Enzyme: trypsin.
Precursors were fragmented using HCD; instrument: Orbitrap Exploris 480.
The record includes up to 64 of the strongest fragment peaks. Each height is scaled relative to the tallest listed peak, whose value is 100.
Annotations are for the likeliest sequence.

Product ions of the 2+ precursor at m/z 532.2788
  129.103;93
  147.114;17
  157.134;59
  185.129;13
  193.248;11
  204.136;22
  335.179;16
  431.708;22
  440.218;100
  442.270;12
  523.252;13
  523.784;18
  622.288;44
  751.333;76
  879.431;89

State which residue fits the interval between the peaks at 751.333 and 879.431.
Measured gap 128.098 versus residue mass 128.095: a match to lysine (K).

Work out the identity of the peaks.
440.218 y8²⁺, 129.103 y1-H2O, 879.431 y8, 751.333 y7, 157.134 a2, 622.288 y6, 204.136 y2, 431.708 y8-NH3²⁺, 147.114 y1, 335.179 y3, 185.129 b2, 442.270 b4

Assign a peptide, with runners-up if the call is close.
1. AIKEGTEMGK 99%

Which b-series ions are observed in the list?
b2 and b4.